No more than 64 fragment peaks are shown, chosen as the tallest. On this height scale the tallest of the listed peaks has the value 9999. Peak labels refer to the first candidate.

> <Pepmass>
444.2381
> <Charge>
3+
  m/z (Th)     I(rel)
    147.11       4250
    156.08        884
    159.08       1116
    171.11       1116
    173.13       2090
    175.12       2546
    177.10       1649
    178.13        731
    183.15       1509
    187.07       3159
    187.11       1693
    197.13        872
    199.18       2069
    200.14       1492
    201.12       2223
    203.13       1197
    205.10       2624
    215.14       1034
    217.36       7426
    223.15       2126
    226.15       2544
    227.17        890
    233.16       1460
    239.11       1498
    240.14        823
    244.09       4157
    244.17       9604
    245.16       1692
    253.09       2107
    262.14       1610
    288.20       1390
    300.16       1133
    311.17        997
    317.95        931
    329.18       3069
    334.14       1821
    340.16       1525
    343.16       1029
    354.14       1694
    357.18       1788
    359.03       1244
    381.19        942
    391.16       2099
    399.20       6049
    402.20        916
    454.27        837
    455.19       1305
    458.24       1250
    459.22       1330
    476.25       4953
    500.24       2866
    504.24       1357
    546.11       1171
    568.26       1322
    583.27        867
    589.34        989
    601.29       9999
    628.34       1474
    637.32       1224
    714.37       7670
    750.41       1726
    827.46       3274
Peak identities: 147.11 is y1 | 177.10 is a2 | 205.10 is b2 | 244.09 is internal GEG | 262.14 is y2 | 300.16 is internal EGI | 334.14 is b3 | 340.16 is internal TTH | 354.14 is internal THD | 357.18 is internal GEGI | 381.19 is y3-H2O | 391.16 is b4 | 399.20 is y3 | 455.19 is internal TTHD | 476.25 is a5 | 500.24 is y4 | 504.24 is b5 | 601.29 is y5 | 714.37 is y6 | 827.46 is y7
Putative peptide: FGEGIIITTHDK
Confidence in the match: 0.99
Molecular formula: C60H95N15O19
Monoisotopic mass: 1329.6929 Da
Precursor error: -0.3 ppm
Matched intensity: 45%
Species: Homo sapiens
Measured neutral mass: 1329.692 Da

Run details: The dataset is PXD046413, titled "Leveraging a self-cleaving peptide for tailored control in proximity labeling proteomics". The origin of the sample is Homo sapiens. Experimental condition: material: cells; extract: streptavidin pull-down of biotinylated proteins. The digestion used trypsin. The mass spectrometer used for acquisition was Q Exactive HF. Fragment peaks have been charge-reduced to 1+ wherever their charge could be determined.